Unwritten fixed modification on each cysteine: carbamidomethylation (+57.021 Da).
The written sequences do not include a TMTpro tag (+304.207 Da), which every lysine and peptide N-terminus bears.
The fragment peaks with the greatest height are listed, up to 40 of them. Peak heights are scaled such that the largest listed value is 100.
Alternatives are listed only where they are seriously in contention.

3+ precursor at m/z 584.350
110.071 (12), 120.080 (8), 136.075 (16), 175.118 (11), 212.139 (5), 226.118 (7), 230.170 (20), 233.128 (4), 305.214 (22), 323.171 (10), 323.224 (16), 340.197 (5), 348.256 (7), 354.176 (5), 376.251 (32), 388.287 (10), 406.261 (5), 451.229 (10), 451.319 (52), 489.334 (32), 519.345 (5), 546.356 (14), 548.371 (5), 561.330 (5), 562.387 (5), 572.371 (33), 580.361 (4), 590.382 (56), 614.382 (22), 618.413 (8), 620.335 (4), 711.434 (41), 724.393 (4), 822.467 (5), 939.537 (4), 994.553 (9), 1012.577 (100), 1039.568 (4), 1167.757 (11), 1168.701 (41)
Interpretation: AITPPQQPYK
ID confidence: 99%
Modifications: only the fixed ones
Elemental formula: C69[13C]14H133N15[15N]4O21
Monoisotopic mass: 1750.0275 Da
Cleavages seen: 6 of 9
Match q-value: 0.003
Species: Mus musculus
Measured neutral mass: 1750.028 Da
Marked peaks: 136.08 is imm. Y; 226.12 is int(PQ); 305.21 is cleaved tag; 323.17 is int(PPQ); 348.26 is a1; 354.18 is int(PQQ); 376.25 is b1; 451.23 is int(PPQQ); 451.32 is y1; 489.33 is b2; 562.39 is a3; 572.37 is b3-H2O; 590.38 is b3; 614.38 is y2; 711.43 is y3; 822.47 is y4-NH3

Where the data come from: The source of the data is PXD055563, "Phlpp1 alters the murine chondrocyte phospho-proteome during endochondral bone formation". The biological material was derived from Mus musculus. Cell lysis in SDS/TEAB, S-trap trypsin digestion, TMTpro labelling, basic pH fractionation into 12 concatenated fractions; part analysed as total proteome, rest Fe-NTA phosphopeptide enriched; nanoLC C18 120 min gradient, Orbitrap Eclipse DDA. Recorded for this sample: material: chondrocytes; extract: total protein (unenriched); fraction: 12. For digestion, trypsin was used.